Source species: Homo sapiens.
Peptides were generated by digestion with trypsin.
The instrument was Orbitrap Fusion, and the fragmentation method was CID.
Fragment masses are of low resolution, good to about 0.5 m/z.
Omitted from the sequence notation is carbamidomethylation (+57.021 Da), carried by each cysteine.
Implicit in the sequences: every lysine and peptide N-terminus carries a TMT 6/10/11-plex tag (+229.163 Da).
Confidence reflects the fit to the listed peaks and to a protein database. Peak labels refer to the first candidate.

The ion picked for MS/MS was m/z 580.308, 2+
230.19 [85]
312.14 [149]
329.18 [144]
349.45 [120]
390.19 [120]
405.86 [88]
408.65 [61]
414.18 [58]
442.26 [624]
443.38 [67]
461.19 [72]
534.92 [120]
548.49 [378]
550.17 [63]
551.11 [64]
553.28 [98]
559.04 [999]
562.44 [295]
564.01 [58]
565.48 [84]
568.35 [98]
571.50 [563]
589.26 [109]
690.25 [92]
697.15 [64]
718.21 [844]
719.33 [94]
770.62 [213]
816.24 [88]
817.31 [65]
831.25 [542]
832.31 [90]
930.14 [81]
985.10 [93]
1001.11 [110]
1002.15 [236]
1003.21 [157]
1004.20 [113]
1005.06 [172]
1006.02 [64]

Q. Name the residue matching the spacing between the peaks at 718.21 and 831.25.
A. A gap of 113.04 fits leucine or isoleucine (L/I), residue mass 113.08.

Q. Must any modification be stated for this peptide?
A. No.

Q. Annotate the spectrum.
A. [(329.18, "y3 +PGR"), (442.26, "y4 +L"), (770.62, "y7 +AQE"), (390.19, "b1 +C"), (461.19, "b2 +A"), (589.26, "b3 +Q"), (718.21, "b4 +E"), (831.25, "b5 +L"), (312.14, "y3-NH3"), (553.28, "y5-H2O"), (719.33, "b4 13C"), (832.31, "b5 13C")]

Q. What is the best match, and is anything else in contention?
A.
1) CAQELPGR	99%

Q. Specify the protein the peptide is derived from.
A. Fibrillin-2 (FBN2, P35556), residues 375 to 382.

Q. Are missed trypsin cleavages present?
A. None.

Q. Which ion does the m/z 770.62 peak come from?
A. The ion y7 accounts for m/z 770.62: the last 7 residues (AQELPGR), charge 1+.